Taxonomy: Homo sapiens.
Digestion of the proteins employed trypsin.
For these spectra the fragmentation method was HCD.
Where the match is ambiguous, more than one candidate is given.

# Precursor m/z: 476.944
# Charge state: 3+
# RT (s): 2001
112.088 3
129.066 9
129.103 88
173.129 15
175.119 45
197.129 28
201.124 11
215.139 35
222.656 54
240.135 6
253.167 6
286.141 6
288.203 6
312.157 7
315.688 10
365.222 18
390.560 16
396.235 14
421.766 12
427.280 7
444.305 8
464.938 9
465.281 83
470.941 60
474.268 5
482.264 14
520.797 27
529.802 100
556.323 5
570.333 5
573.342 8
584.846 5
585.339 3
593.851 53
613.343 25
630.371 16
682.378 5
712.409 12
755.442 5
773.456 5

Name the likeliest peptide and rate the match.
EIKESIVGEIRR
Estimated confidence: high, 99%
Other candidates: none found

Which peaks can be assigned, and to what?
y9^2	529.802
y8^2	465.281
parent-H2O^3	470.941
y3^2	222.656
y10^2	593.851
y1	175.119
a2	215.139
y9-H2O^2	520.797
y5-NH3	613.343
y6^2	365.222
y5	630.371
int(SI-CO)	173.129
b4-H2O	482.264
y10^3	396.235
y6-NH3	712.409
y7^2	421.766
int(SI)	201.124
y5^2	315.688
y4	573.342
y3	444.305
y3-NH3	427.280
int(VGE)	286.141
y4-NH3	556.323
y10-H2O^2	584.846
b6-H2O	682.378
Imm-R-NH3	112.088
y10-NH3^2	585.339